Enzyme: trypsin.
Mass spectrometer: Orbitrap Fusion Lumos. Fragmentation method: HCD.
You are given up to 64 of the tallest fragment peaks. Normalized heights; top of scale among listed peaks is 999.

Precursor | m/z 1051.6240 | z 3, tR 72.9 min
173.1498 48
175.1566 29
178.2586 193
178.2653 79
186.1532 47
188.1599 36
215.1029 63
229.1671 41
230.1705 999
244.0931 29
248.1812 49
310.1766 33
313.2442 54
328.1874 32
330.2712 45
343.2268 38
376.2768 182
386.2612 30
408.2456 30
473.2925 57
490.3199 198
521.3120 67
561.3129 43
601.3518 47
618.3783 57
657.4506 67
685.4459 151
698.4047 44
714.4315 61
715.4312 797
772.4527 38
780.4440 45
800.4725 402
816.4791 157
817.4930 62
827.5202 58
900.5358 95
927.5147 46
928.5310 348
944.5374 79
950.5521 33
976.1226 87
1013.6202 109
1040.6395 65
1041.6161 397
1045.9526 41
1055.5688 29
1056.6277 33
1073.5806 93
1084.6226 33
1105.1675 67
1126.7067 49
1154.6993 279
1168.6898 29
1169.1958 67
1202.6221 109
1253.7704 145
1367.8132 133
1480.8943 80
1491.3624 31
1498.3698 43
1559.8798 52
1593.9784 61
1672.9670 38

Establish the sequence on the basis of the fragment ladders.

Neutral mass 3151.850 Da (precursor m/z 1051.6240, 3+).

y series | from C-terminus | start H2O + H+ (19.018):
y1 376.2768: +357.2590 = K(+229.16)
y2 490.3199: +114.0431 = N
y3 618.3783: +128.0584 = Q
y4 715.4312: +97.0529 = P
y5 816.4791: +101.0479 = T
y6 944.5374: +128.0583 = Q
y7 1073.5806: +129.0432 = E
y8 1202.6221: +129.0415 = E
y9 1559.8798: +357.2577 = K(+229.16)
y10 1672.9670: +113.0872 = L/I
Subtracting the last y ion from MH+: 1479.89 = unidentified residues

b ions read from the N-terminal end; the starting point is a proton (1.007):
b2 215.1029: +214.0956 = a gap consistent with D + V
b3 328.1874: +113.0845 = L/I
b4 685.4459: +357.2585 = K(+229.16)
b5 800.4725: +115.0266 = D
b6 928.5310: +128.0585 = Q
b7 1041.6161: +113.0851 = L/I
b8 1154.6993: +113.0832 = L/I
b9 1253.7704: +99.0711 = V
b10 1367.8132: +114.0428 = N
b11 1480.8943: +113.0811 = L/I
b12 1593.9784: +113.0841 = L/I

Partial sequence: <214.0956>LK(+229.16)DQLLVNLLK(+229.16)EEQTPQNK(+229.16). L stands for leucine or isoleucine, which have the same mass.

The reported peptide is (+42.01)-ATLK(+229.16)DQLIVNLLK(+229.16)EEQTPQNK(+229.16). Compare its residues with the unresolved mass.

- (+42.01)-AT: calculated 214.095, observed 214.0956
Total: 3151.842 Da calculated, 3151.850 Da from the precursor.

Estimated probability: 99%
Assignments: 215.1029 (b(2)); 230.1705 (whole tag); 244.0931 (int(DQ)); 310.1766 (b(3)-H2O); 328.1874 (b(3)); 343.2268 (b(4) 2+); 376.2768 (y(1)); 473.2925 (y(2)-NH3); 490.3199 (y(2)); 521.3120 (b(7) 2+); 601.3518 (y(3)-NH3); 618.3783 (y(3)); 657.4506 (a(4)); 685.4459 (b(4)); 698.4047 (y(4)-NH3); 714.4315 (int(LK(+229.16)DQ)); 715.4312 (y(4)); 780.4440 (y(9) 2+); 800.4725 (b(5)); 816.4791 (y(5)); 900.5358 (a(6)); 927.5147 (y(6)-NH3); 928.5310 (b(6)); 944.5374 (y(6)); 950.5521 (y(12) 2+); 976.1226 (b(13) 2+); 1013.6202 (a(7)); 1040.6395 (b(14) 2+); 1041.6161 (b(7)); 1045.9526 (p-NH3 3+); 1055.5688 (y(7)-H2O); 1056.6277 (y(14) 2+); 1073.5806 (y(7)); 1105.1675 (b(15) 2+); 1126.7067 (a(8)); 1154.6993 (b(8)); 1168.6898 (y(16)-NH3 2+); 1169.1958 (b(16) 2+); 1202.6221 (y(8)); 1253.7704 (b(9)); 1367.8132 (b(10)); 1480.8943 (b(11)); 1559.8798 (y(9)); 1593.9784 (b(12)); 1672.9670 (y(10))